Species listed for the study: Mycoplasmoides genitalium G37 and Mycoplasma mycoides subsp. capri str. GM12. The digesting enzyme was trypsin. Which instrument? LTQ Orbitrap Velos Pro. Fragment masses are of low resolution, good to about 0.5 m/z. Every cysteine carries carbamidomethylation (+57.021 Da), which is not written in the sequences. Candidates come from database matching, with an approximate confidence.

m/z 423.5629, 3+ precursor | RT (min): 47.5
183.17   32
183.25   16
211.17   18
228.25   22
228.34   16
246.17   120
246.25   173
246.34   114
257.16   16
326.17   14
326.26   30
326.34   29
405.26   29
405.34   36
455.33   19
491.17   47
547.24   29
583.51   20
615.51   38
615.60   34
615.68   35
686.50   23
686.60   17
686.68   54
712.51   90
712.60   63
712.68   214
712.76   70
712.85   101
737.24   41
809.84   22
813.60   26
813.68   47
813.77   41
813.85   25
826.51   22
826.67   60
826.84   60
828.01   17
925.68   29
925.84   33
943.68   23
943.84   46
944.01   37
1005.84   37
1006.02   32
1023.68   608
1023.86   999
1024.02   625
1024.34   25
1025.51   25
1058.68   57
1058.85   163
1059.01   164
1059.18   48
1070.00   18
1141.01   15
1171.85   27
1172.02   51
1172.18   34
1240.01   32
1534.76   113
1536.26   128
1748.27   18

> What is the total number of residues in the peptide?
Residue count: 11.

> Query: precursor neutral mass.
1267.667 Da, where the mass equals 3 times (m/z − 1.00728).

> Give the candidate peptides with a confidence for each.
PIDEKPDLDVK (confidence 0.95)

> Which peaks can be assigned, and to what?
m/z 246.25: y2
m/z 326.26: b3
m/z 583.51: b5
m/z 686.68: y6
m/z 925.84: y8-H2O
m/z 943.84: y8
m/z 1005.84: b9-H2O
m/z 1023.86: b9
m/z 1059.01: y9
m/z 1172.02: y10

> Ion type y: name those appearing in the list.
y2, y6, y8, y9 and y10.

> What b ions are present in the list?
b3, b5 and b9.

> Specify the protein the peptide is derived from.
ATP synthase subunit beta (atpD, Q6MS94, Mycoplasma mycoides), residues 107 to 117.